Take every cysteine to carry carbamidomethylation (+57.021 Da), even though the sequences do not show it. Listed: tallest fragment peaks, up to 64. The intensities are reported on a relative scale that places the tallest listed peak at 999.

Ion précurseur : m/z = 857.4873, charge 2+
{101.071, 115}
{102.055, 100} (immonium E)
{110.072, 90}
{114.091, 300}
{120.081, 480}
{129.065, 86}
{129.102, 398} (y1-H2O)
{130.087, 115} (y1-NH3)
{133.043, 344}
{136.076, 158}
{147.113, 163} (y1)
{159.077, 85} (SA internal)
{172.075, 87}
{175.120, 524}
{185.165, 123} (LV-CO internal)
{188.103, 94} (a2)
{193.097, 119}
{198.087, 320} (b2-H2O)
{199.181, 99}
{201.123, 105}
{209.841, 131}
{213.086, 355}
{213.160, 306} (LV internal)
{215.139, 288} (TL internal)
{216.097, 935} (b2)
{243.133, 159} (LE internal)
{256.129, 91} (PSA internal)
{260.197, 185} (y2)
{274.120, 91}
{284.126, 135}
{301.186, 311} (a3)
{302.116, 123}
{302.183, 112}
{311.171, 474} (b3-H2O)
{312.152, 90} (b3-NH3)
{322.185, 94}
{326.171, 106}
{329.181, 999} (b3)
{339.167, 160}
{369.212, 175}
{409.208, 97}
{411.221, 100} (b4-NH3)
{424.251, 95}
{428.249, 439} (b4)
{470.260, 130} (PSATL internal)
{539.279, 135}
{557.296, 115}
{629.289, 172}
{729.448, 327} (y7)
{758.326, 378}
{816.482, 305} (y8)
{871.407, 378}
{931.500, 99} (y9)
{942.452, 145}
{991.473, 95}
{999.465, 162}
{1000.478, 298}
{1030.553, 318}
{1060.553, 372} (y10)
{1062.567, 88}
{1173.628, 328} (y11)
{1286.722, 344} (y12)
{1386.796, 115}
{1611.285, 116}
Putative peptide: NTLVLLEDSPSATLLK
Match probability: 0.99
Lower-ranked matches: none
Modifications: none
Chemical formula: C76H132N18O26
Calculated mass: 1712.9560 Da
Precursor error: +2.4 ppm
Explained intensity: 53%
Cleavages seen: 10 of 15
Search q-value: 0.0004
Taxon: Phaeodactylum tricornutum
Observed mass: 1712.960 Da

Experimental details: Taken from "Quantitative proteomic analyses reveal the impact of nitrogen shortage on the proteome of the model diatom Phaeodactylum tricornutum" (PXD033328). Organism of origin: Phaeodactylum tricornutum. Experimental condition: strain: Pt1 CCMP2561; material: cells; time: 7 days. Cleaved with trypsin. For these measurements the instrument was Q Exactive HF and fragmentation was done by HCD.